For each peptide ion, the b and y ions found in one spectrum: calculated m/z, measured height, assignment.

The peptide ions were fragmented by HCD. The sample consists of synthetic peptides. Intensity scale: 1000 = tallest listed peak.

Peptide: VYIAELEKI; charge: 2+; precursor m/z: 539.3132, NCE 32
132.102 54 y1
260.197 473 y2
263.139 1000 b2
376.223 104 b3
389.239 194 y3
408.247 13 y7²⁺
447.260 25 b4
502.324 190 y4
576.303 28 b5
631.366 241 y5
702.403 803 y6
815.487 938 y7
818.429 9 b7
978.551 297 y8

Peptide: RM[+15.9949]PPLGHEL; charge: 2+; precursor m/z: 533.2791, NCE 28
132.102 36 y1
261.145 39 y2
304.144 88 b2
398.203 90 y3
403.211 648 b7²⁺
455.225 63 y4
455.229 63 y8²⁺
467.732 1000 b8²⁺
611.333 114 b5
668.355 394 b6
762.414 89 y7
805.414 166 b7

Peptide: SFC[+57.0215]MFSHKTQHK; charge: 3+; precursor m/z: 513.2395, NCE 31
147.113 112 y1
235.108 144 b2
284.172 81 y2
321.190 7 y5²⁺
389.720 33 y6²⁺
395.138 52 b3
412.230 14 y3
433.236 52 y7²⁺
506.770 153 y8²⁺
513.278 338 y4
526.179 16 b4
572.290 275 y9²⁺
641.373 69 y5
652.305 1000 y10²⁺
725.840 52 y11²⁺
778.432 47 y6
865.464 76 y7
1012.532 62 y8
1143.573 8 y9

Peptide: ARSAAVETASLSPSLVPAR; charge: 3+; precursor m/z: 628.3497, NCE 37
175.119 235 y1
343.209 370 y3
370.227 174 y7²⁺
386.215 28 b4
393.709 95 b8²⁺
442.277 176 y4
457.252 114 b5
472.743 35 b10²⁺
555.361 149 y5
556.320 282 b6
642.393 319 y6
685.363 347 b7
739.446 1000 y7
786.410 136 b8
826.478 503 y8
857.448 156 b9
939.562 96 y9
944.480 239 b10
1026.594 86 y10
1057.564 54 b11
1144.596 70 b12

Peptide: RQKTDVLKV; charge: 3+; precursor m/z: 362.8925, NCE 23
118.086 579 y1
207.135 34 b3²⁺
229.670 23 y4²⁺
246.181 344 y2
257.658 352 b4²⁺
285.167 177 b2
287.184 19 y5²⁺
315.172 670 b5²⁺
337.708 95 y6²⁺
359.265 420 y3
364.706 289 b6²⁺
413.262 772 b3
421.248 329 b7²⁺
458.334 366 y4
485.296 1000 b8²⁺
514.310 104 b4
573.361 490 y5
629.337 335 b5
674.408 117 y6
728.405 306 b6
841.489 755 b7

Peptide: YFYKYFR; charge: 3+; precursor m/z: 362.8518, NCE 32
175.119 311 y1
243.129 4 y3²⁺
307.176 103 y4²⁺
311.139 86 b2
322.187 302 y2
388.708 96 y5²⁺
462.242 47 y6²⁺
485.251 1000 y3
602.297 14 b4
613.346 774 y4
776.409 220 y5

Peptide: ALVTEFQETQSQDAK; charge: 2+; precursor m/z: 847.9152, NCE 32
147.113 389 y1
185.128 1000 b2
218.150 316 y2
284.197 249 b3
333.177 171 y3
385.245 163 b4
548.267 498 y5
676.326 221 y6
777.374 569 y7
906.416 520 y8
1034.475 621 y9
1181.543 679 y10
1310.586 306 y11
1411.634 566 y12

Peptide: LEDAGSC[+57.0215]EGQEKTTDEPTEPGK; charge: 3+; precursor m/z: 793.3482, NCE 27
147.113 50 y1
243.134 491 b2
301.187 436 y3
358.161 229 b3
429.198 71 b4
628.330 142 y6
757.373 99 y7
758.860 102 y14²⁺
903.397 144 y16²⁺
946.913 208 y17²⁺
975.423 428 y18²⁺
1010.942 244 y19²⁺
1068.455 1000 y20²⁺
1132.977 234 y21²⁺
1331.633 58 y12

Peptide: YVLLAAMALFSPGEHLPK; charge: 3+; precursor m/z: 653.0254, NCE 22
147.113 24 y1
244.166 71 y2
263.139 472 b2
376.223 138 b3
389.216 30 y7²⁺
432.732 30 y8²⁺
489.307 30 b4
506.267 21 y9²⁺
560.344 41 b5
598.327 56 y11²⁺
631.381 30 b6
663.847 63 y12²⁺
699.366 142 y13²⁺
734.884 368 y14²⁺
762.422 31 b7
777.425 95 y7
791.427 361 y15²⁺
833.459 57 b8
847.969 1000 y16²⁺
857.455 38 b16²⁺
864.457 86 y8
897.503 34 y17²⁺
1011.526 72 y9